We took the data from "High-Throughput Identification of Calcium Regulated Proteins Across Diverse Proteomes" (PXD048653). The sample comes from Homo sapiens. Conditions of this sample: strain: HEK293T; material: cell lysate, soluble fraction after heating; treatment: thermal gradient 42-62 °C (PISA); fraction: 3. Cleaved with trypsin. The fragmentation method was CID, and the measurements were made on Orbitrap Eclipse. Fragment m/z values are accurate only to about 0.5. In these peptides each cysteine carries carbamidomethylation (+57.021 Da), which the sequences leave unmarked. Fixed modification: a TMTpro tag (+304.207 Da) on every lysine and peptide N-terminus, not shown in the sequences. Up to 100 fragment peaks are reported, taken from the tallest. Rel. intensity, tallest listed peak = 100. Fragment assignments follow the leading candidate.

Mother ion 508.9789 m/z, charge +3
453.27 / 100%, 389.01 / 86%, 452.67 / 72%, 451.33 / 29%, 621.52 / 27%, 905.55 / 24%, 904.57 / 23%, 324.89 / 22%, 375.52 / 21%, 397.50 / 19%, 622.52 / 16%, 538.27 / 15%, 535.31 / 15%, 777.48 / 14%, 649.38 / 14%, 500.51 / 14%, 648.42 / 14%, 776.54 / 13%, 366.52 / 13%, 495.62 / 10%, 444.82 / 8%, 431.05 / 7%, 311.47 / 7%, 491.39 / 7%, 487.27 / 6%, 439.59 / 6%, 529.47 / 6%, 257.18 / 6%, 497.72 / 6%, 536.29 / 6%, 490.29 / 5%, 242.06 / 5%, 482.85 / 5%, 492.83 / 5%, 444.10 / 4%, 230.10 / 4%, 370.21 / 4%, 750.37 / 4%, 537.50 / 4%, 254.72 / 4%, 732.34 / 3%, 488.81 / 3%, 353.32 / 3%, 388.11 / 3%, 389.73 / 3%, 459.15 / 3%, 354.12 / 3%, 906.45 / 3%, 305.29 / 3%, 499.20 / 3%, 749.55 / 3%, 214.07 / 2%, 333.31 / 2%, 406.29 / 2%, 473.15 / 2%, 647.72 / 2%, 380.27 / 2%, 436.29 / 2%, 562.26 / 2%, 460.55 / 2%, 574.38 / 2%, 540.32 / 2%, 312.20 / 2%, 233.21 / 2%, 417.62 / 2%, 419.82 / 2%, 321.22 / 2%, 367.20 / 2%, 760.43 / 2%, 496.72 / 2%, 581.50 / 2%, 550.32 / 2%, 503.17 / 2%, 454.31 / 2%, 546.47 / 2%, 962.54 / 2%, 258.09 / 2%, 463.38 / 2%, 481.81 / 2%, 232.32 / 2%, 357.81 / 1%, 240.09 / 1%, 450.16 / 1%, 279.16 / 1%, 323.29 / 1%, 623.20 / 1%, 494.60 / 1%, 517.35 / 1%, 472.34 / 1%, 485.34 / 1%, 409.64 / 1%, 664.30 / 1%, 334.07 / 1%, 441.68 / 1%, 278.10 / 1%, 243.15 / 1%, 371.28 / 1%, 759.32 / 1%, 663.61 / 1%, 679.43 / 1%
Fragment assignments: y2++ (254.72), b3++ (324.89), y4++ (375.52), b4++ (389.01), b1 (406.29), y1 (451.33), b5++ (452.67), y2-NH3 (491.39), y6++ (495.62), b6-H2O++ (500.51), b2 (535.31), b2 iso1 (536.29), b7++ (538.27), y3 (621.52), b3 (648.42), y4 (749.55), b4 (776.54), b5 (904.57)
Proposed sequence: TELQQIGK, 99%
Error: -1.3 ppm | Matched intensity: 49% | Cleavages seen: 7 of 7 | From protein: Terminal uridylyltransferase 4 (TUT4, Q5TAX3) | Protein positions: 175-182 | Organism: Homo sapiens | Observed mass: 1523.915 Da | Stretches of unproven order: none